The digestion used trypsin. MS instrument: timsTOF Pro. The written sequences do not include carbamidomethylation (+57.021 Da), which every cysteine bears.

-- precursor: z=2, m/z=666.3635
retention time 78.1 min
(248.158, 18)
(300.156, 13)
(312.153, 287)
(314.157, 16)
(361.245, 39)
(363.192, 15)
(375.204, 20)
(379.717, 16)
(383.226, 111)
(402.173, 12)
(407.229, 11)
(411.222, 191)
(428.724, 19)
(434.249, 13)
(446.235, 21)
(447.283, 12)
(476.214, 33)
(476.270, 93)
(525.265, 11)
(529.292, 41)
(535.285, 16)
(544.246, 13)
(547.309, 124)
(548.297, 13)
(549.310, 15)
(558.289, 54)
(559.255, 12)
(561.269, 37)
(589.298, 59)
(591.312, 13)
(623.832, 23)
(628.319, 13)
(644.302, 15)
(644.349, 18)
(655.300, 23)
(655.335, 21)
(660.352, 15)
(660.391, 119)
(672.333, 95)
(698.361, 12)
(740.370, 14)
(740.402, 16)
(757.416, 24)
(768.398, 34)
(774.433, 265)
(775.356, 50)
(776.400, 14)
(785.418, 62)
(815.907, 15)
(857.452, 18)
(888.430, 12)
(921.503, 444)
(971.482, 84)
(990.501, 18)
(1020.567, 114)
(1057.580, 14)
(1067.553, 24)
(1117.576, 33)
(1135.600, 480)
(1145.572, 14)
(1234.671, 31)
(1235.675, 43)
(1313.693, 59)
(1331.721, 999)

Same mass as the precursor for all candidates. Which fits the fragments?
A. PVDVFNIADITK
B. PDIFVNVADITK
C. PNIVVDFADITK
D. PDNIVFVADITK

PVDVFNIADITK (A). How many b and y ions match? 16 for A, 7 for B, 7 for C and 7 for D.

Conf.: 0.99
Assignments: precursor = 1331.721, y10 = 1135.600, y8 = 921.503, b3 = 312.153, y7 = 774.433, b4 = 411.222, y5 = 547.309, y6 = 660.391, y9 = 1020.567, a4 = 383.226, b6 = 672.333, y4 = 476.270, b9 = 971.482, b7 = 785.418, b5 = 558.289, y11 13C = 1235.675, y5-18 = 529.292, y3 = 361.245, b7-17 = 768.398, y10-18 = 1117.576, internal-DVFN = 476.214, y11 = 1234.671, y7-17 = 757.416, b6-17 = 655.300, internal-FNI = 375.204, y2 = 248.158, internal-IAD = 300.156